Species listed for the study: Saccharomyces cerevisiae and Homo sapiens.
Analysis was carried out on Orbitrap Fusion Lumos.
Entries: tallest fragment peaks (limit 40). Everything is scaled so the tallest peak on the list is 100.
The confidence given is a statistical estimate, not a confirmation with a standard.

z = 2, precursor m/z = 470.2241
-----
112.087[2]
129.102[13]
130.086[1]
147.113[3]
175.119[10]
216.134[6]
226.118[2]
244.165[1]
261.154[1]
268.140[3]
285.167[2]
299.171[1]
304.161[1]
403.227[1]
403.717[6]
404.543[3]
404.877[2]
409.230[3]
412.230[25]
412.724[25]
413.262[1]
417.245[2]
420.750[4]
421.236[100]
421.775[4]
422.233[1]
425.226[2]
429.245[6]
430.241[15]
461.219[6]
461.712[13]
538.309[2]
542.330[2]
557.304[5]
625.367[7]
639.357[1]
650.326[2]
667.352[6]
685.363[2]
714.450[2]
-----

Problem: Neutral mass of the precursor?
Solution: 938.434 Da. Working: subtract the proton mass 1.00728 from the m/z, then multiply by 2.

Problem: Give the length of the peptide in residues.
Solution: Number of residues: 8.

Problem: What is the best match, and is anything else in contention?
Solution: QRGS[Phospho]VANK (99%)

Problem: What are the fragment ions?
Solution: 112.09 is imm. R-NH3; 129.10 is y1-H2O; 130.09 is y1-NH3; 147.11 is y1; 216.13 is y4²⁺; 261.15 is y2; 268.14 is b2-NH3; 285.17 is b2; 421.24 is prec-H3PO4²⁺; 461.22 is prec-H2O²⁺; 461.71 is prec-NH3²⁺; 557.30 is y6-H3PO4

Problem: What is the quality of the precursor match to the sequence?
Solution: Since the calculated m/z is 470.2240, the error works out to +0.2 ppm.

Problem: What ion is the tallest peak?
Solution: That peak, m/z 421.236, is prec-H3PO4²⁺: the whole peptide after loss of phosphoric acid.